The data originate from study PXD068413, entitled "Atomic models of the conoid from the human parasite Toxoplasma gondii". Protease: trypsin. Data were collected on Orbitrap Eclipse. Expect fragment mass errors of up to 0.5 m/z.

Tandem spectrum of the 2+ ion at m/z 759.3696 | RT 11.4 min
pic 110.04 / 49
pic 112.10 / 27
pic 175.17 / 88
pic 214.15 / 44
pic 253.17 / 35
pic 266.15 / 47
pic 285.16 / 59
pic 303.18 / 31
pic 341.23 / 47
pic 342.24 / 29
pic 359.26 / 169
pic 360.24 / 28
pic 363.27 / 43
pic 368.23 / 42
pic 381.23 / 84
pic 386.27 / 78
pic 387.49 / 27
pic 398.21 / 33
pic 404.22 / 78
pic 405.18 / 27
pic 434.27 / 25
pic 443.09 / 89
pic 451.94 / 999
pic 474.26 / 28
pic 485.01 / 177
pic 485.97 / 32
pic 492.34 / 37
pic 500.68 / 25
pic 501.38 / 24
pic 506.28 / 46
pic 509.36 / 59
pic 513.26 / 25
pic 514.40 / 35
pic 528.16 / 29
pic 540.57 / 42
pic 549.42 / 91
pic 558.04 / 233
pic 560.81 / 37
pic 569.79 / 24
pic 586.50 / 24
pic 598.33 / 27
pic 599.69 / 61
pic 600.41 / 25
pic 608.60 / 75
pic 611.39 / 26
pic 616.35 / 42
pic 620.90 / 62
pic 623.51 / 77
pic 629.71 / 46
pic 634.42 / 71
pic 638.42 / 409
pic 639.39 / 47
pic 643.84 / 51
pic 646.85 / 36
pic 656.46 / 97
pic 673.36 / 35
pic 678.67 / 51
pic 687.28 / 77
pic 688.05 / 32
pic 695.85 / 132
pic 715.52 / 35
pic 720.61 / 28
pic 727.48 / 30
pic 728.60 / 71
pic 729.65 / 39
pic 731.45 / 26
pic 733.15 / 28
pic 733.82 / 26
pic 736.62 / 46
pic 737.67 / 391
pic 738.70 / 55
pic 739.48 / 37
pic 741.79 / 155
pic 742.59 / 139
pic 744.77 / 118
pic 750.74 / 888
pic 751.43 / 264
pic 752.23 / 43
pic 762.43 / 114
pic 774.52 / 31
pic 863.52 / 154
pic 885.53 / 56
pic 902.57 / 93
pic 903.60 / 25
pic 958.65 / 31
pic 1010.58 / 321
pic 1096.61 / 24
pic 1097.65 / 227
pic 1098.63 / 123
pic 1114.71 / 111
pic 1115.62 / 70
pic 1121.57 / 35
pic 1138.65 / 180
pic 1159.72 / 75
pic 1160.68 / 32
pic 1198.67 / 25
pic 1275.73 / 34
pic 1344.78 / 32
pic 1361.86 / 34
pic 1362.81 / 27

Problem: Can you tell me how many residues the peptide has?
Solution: Its length is 15 residues.

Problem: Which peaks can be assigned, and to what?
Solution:
- y1 +R, 175.17
- y3 +PS, 359.26
- y6 +GTR, 673.36
- y7 +T, 774.52
- y8++ +Q, 451.94
- y10 +PD, 1114.71
- y10++, 558.04
- b4, 303.18
- b5 +T, 404.22
- b6 +P, 501.38
- b12, 1159.72
- y3-H2O, 341.23
- y6-NH3, 656.46
- y8-H2O++, 443.09
- y10-H2O, 1096.61
- y10-NH3, 1097.65
- y11-NH3, 1198.67
- b3-H2O, 214.15
- b4-H2O, 285.16
- b5-H2O, 386.27
- b8-NH3, 727.48
- y8 or b10, 902.57
- prec-H2O++, 750.74
- y3 13C, 360.24
- b5 13C, 405.18
- y10-NH3 13C, 1098.63
- y10 13C, 1115.62
- b12 13C, 1160.68

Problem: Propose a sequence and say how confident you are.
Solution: GSSATPDQTGTRPSR
Probability correct: 0.99

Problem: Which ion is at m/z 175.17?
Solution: m/z 175.17, ion y1, the last residue (R), charge 1+.

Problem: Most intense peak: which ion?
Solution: m/z 451.94 is assigned as y8++, that is, the last 8 residues (QTGTRPSR), charge 2+.

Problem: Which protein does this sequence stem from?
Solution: EF hand domain-containing protein (TGME49_280480, A0A125YVX1), residues 28 to 42.

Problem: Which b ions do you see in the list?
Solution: b4, b5, b6 and b12.